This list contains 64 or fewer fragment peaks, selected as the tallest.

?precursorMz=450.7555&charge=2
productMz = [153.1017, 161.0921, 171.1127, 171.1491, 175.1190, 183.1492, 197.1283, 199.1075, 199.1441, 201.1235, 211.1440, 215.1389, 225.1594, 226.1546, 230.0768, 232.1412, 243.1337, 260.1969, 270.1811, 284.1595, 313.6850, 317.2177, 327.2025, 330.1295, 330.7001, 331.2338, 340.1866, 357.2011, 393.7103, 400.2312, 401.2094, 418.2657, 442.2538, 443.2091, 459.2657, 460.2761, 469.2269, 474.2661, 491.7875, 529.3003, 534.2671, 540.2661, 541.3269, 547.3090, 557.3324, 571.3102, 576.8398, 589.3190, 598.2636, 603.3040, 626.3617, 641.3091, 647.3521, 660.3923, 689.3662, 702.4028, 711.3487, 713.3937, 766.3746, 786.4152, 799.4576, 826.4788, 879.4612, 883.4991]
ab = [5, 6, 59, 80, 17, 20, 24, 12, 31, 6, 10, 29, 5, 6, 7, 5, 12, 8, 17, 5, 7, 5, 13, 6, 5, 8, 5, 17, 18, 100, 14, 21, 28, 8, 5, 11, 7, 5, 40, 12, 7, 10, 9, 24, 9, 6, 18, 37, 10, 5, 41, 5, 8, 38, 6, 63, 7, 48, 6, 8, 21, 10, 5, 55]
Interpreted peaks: {"a(2)": 171.1127, "b(2)": 199.1075, "y(2)": 260.1969, "int. EEA": 330.1295, "y(3)": 331.2338, "int. PLE": 340.1866, "y(7)^2": 400.2312, "y(4)": 460.2761, "int. PLEE": 469.2269, "int. PLEEA": 540.2661, "y(5)-H2O": 571.3102, "y(5)": 589.3190, "b(6)": 641.3091, "y(6)": 702.4028, "y(7)": 799.4576}
Match: TPLEEALK (confidence 99%)
Chemical formula: C40H69N9O14
Calculated monoisotopic mass: 899.4964 Da
Precursor error: +0.1 ppm
Share of listed intensity explained: 31%
Species: Aquifex aeolicus
Measured neutral mass: 899.496 Da
Peptide ends: one end was not made by the enzyme

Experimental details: This sample is of Aquifex aeolicus origin. Experimental condition: strain: VF5; material: cells; medium: SME mineral medium with thiosulfate under H2/CO2; time: late exponential phase; extract: total protein extract (5% SDS), S-Trap digestion. Proteins were subjected to digestion with trypsin. Spectra were acquired by HCD fragmentation; the instrument was Q Exactive.